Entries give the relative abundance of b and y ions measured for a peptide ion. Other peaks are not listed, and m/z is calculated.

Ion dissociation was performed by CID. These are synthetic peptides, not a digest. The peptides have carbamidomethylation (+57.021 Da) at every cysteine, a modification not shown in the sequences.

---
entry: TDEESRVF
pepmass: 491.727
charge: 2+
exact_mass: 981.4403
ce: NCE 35
MZ: [166.086,217.082,265.155,319.169,346.124,359.654,383.690,409.188,421.256,441.204,475.167,508.288,562.199,637.330,718.300,766.373,817.369,881.400]
height: [32,55,16,1,21,10,9,25,14,4,23,55,4,49,31,100,69,5]
assignment: ["y1","b2","y2","y5^2","b3","b6^2","y6^2","b7^2","y3","y7^2","b4","y4","b5","y5","b6","y6","b7","y7"]

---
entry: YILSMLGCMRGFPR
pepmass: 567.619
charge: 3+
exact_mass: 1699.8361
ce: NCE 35
MZ: [175.119,210.124,272.172,277.155,382.205,390.239,419.240,462.221,476.262,477.271,490.731,547.273,608.311,612.794,613.298,632.363,656.310,712.852,715.343,721.395,763.403,769.394,778.417,923.434,980.455,1224.580]
height: [2,1,1,12,1,4,1,4,3,5,18,18,2,8,8,2,25,100,2,6,2,2,2,1,1,1]
assignment: ["y1","y3^2","y2","b2","y6^2","b3","y3","y7^2","y4","b4","y8^2","y9^2","b5","y10^2","b10^2","y5","y11^2","y12^2","b12^2","b6","y6","y13^2","b7","y7","y8","y10"]

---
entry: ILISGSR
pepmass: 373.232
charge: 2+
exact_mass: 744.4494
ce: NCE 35
MZ: [175.119,227.175,260.148,262.151,316.690,319.172,340.259,406.204,427.292,484.313,519.289,571.345,632.373]
height: [3,61,3,1,1,7,11,22,4,1,100,1,5]
assignment: ["y1","b2","y5^2","y2","y6^2","y3","b3","y4","b4","b5","y5","b6","y6"]

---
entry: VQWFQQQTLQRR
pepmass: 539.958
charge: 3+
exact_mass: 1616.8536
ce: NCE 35
MZ: [166.114,175.119,228.134,230.143,286.685,331.220,337.209,401.238,414.214,465.267,529.297,561.282,572.363,602.831,673.410,689.341,695.871,722.378,759.900,801.469,817.399,929.528,945.458,1046.505,1287.648]
height: [1,1,15,1,1,1,1,1,3,2,4,1,1,11,1,1,100,1,7,1,1,1,1,1,1]
assignment: ["y2^2","y1","b2","y3^2","y4^2","y2","y5^2","y6^2","b3","y7^2","y8^2","b4","y4","y9^2","y5","b5","y10^2","b11^2","y11^2","y6","b6","y7","b7","b8","b10"]

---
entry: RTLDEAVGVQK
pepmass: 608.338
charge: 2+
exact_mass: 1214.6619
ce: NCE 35
MZ: [258.156,275.171,301.187,343.677,365.708,371.240,374.240,393.211,421.722,431.261,471.256,486.267,530.288,530.330,535.285,601.367,615.310,686.347,730.409,785.415,842.437,845.436,941.505,958.520,1059.568,1069.564]
height: [33,17,1,2,1,3,5,3,9,38,4,100,15,15,1,14,12,29,68,63,61,4,99,3,7,55]
assignment: ["b2","y2","y6^2","b6^2","y7^2","b3","y3","b7^2","b8^2","y4","b9^2","b4","y10^2","y5","b10^2","y6","b5","b6","y7","b7","b8","y8","b9","y9","y10","b10"]

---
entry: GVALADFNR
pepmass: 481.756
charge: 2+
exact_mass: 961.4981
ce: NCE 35
MZ: [157.097,175.119,228.134,289.162,311.651,341.218,368.193,403.711,412.255,436.230,453.246,527.282,551.257,622.294,674.351,735.378,788.394,806.416,905.484]
height: [11,5,32,6,1,38,6,46,37,14,9,9,49,100,4,31,3,36,1]
assignment: ["b2","y1","b3","y2","y5^2","b4","y6^2","y7^2","b5","y3","y8^2","b6","y4","y5","b7","y6","b8","y7","y8"]

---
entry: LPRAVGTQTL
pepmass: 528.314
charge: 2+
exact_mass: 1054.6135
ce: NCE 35
MZ: [211.144,233.150,269.179,348.214,361.208,367.245,412.243,423.246,438.282,462.767,471.772,519.277,537.351,594.372,618.346,689.383,695.420,823.478,845.484,924.526,942.537]
height: [1,13,1,1,2,2,6,1,3,37,10,100,11,4,2,2,7,25,1,2,1]
assignment: ["b2","y2","b5^2","b7^2","y3","b3","b8^2","y8^2","b4","b9^2","y9^2","y5","b5","b6","y6","y7","b7","b8","y8","b9","y9"]

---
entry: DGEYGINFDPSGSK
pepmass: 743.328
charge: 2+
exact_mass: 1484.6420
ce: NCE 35
MZ: [234.145,291.166,302.098,369.177,378.198,426.198,465.162,475.251,482.740,511.251,522.183,590.278,592.783,635.267,657.304,685.815,737.346,749.310,851.389,896.378,964.473,1011.405,1021.495,1108.458,1184.558,1195.490,1252.512,1313.601,1339.544,1370.622]
height: [1,2,9,1,2,1,8,58,1,1,10,35,30,33,3,3,4,1,100,16,17,25,53,1,20,2,1,1,2,1]
assignment: ["y2","y3","b3","y7^2","y4","y8^2","b4","y5","y9^2","y10^2","b5","y6","y11^2","b6","y12^2","y13^2","y7","b7","y8","b8","y9","b9","y10","b10","y11","b11","b12","y12","b13","y13"]

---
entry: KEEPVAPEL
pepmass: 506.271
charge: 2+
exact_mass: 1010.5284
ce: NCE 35
MZ: [258.145,261.145,292.158,358.197,376.203,387.187,429.234,440.724,484.240,528.303,583.309,625.356,654.346,751.398,754.398,880.441,883.441]
height: [1,1,1,98,2,8,24,10,3,1,24,11,100,2,1,16,1]
assignment: ["b2","y2","b5^2","y3","b7^2","b3","y4","b8^2","b4","y5","b5","y6","b6","b7","y7","b8","y8"]

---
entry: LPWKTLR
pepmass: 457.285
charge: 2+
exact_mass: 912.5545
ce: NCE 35
MZ: [175.119,211.144,259.176,288.203,352.216,370.229,389.251,397.223,400.742,517.346,525.318,626.366,703.425,739.450,800.478]
height: [2,4,1,1,24,1,12,4,100,14,2,1,28,1,5]
assignment: ["y1","b2","y4^2","y2","y5^2","b6^2","y3","b3","y6^2","y4","b4","b5","y5","b6","y6"]

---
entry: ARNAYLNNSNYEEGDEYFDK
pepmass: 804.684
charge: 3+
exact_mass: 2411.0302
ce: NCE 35
MZ: [228.146,262.140,342.188,345.190,351.161,402.212,409.208,413.226,437.185,459.233,501.706,559.771,566.227,572.271,576.289,641.302,647.759,689.373,701.314,704.781,705.823,748.297,770.345,805.318,816.341,856.369,862.340,873.362,917.459,918.882,920.890,1000.413,1002.405,1002.422,1004.491,1035.932,1075.956,1092.953,1118.534,1131.448,1133.470,1281.597,1294.511,1408.554,1410.640,1495.586,1609.629,1723.672]
height: [1,10,6,16,2,6,16,9,5,8,5,23,14,36,27,60,17,54,30,20,47,36,39,1,12,17,18,62,16,23,16,8,100,100,23,2,8,16,18,52,23,7,19,14,6,6,2,2]
assignment: ["b2","y2","b3","b6^2","y5^2","b7^2","y3","b4","y7^2","b8^2","y8^2","b10^2","y9^2","y4","b5","b11^2","y10^2","b6","y5","y11^2","b12^2","y12^2","b13^2","y13^2","y6","b15^2","y14^2","y7","b8","y15^2","b16^2","y16^2","y8","b17^2","b9","y17^2","b18^2","y18^2","b10","y9","b19^2","b11","y10","y11","b12","y12","y13","y14"]

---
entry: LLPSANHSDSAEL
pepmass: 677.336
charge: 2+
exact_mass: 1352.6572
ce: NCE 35
MZ: [227.175,261.145,324.228,332.182,367.203,411.260,419.214,468.233,472.209,482.297,534.241,547.267,564.252,596.340,611.789,620.794,621.273,733.399,758.332,820.431,872.374,935.458,943.412,1022.490,1030.444,1093.527,1127.496,1222.570,1240.580]
height: [2,1,1,1,1,1,1,1,1,1,1,1,100,1,30,2,2,1,1,1,1,2,1,1,1,5,11,1,1]
assignment: ["b2","y2","b3","y3","b7^2","b4","y4","b9^2","y9^2","b5","y5","b11^2","y11^2","b6","b12^2","y12^2","y6","b7","y7","b8","y8","b9","y9","b10","y10","b11","y11","b12","y12"]

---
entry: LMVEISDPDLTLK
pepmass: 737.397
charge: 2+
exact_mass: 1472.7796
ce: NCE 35
MZ: [245.132,260.197,344.200,361.245,444.737,473.243,474.329,501.279,565.801,586.327,589.356,615.335,673.359,680.855,686.408,788.386,801.435,885.439,888.467,1000.466,1001.551,1113.550,1130.594,1214.597,1229.662,1327.681,1360.703]
height: [8,2,7,6,1,22,6,1,1,29,1,18,13,3,46,20,38,1,100,2,44,9,30,6,25,4,1]
assignment: ["b2","y2","b3","y3","y8^2","b4","y4","y9^2","y10^2","b5","y5","y11^2","b6","y12^2","y6","b7","y7","b8","y8","b9","y9","b10","y10","b11","y11","b12","y12"]

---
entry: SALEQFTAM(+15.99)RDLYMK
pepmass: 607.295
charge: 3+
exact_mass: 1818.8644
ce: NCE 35
MZ: [272.160,278.153,335.167,401.203,413.218,441.217,486.736,522.254,529.262,572.778,576.279,646.312,676.330,690.335,710.342,771.867,774.863,777.378,825.429,831.405,837.387,848.415,866.923,1043.501,1291.617]
height: [4,1,1,3,1,1,3,4,2,8,1,11,1,1,30,1,51,2,1,100,1,1,3,1,1]
assignment: ["b3","y2","y5^2","b4","y6^2","y3","y7^2","y8^2","b5","y9^2","b10^2","y10^2","b6","b12^2","y11^2","b13^2","y12^2","b7","y6","y13^2","b14^2","b8","y14^2","y8","y10"]